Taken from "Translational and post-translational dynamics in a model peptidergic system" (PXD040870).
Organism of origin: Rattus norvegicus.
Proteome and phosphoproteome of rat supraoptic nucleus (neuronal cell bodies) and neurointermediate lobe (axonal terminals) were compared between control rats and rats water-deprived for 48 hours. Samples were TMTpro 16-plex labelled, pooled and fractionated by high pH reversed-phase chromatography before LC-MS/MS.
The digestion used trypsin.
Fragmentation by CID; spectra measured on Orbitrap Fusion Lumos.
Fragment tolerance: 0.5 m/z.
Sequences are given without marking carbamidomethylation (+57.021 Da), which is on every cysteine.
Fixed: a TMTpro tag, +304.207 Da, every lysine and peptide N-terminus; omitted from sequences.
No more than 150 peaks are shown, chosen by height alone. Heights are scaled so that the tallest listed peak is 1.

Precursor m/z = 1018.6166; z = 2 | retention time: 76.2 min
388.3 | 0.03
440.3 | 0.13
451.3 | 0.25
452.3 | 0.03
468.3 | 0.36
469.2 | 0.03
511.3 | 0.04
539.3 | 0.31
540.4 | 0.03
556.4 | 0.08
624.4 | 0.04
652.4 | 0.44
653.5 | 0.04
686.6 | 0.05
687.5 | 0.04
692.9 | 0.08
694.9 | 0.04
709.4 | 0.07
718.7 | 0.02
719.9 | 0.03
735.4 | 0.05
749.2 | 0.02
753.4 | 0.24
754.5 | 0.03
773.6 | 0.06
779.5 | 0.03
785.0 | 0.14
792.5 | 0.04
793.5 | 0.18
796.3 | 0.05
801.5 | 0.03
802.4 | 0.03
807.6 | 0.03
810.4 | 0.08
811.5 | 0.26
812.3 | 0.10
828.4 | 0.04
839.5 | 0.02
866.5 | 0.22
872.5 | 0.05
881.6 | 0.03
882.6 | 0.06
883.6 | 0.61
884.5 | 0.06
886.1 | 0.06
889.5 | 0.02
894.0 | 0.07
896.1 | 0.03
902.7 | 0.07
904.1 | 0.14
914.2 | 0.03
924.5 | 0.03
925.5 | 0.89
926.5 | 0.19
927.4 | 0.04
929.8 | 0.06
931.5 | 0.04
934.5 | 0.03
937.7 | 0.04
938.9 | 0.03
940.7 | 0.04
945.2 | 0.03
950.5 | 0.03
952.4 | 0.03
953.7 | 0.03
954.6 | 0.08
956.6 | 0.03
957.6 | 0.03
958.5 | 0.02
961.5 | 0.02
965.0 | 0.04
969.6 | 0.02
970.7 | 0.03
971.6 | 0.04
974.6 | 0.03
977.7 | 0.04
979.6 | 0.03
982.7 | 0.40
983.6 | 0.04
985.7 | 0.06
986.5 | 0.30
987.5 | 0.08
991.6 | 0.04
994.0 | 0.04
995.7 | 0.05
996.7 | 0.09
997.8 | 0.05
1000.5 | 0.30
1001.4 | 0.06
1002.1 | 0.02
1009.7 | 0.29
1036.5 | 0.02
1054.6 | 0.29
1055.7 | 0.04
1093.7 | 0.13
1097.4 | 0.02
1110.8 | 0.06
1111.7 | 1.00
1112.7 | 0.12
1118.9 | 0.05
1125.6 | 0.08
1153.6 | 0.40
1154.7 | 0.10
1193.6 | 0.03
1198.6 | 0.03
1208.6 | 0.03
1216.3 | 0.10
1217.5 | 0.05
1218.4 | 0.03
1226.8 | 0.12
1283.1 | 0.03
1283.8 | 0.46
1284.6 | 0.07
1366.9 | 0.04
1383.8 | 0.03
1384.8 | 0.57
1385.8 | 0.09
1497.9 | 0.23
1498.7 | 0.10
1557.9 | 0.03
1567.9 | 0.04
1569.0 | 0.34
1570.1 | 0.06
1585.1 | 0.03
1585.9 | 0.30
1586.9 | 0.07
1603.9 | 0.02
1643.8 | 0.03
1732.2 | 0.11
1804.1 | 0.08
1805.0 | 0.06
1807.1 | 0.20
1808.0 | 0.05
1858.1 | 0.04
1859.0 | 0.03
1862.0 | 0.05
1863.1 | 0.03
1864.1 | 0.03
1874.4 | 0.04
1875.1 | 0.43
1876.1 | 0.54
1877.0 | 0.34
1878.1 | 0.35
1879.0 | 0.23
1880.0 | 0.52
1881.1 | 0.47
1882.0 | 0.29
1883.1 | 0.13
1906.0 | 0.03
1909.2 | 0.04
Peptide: YALTGDEVKK (99%)
Modified residues: only the fixed ones | Formula: C74[13C]21H157N15[15N]6O26 | Theoretical neutral mass: 2035.2135 Da | Matched intensity: 53% | Bond coverage: 9 of 9 | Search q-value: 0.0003 | Residues the ladder does not order: none
Peak identities: a1 440.3 | y1 451.3 | y1 M+1 452.3 | b1 468.3 | b1 M+1 469.2 | a2 511.3 | b2 539.3 | b2 M+1 540.4 | a3 624.4 | b3 652.4 | b3 M+1 653.5 | b4-H2O 735.4 | b4 753.4 | b4 M+1 754.5 | y9^2 785.0 | b5-H2O 792.5 | b9^2 793.5 | b5 810.4 | y2 883.6 | y2 M+1 884.5 | b6 925.5 | b6 M+1 926.5 | y3 982.7 | y3 M+1 983.6 | prec-H2O^2 1009.7 | b7-H2O 1036.5 | b7 1054.6 | b7 M+1 1055.7 | y4-H2O 1093.7 | y4 1111.7 | y4 M+1 1112.7 | a8 1125.6 | b8 1153.6 | b8 M+1 1154.7 | y5 1226.8 | y6 1283.8 | y6 M+1 1284.6 | y7-H2O 1366.9 | y7 1384.8 | y7 M+1 1385.8 | y8 1497.9 | y8 M+1 1498.7 | a9 1557.9 | b9-H2O 1567.9 | y9 1569.0 | y9 M+1 1570.1 | b9 1585.9 | b9 M+1 1586.9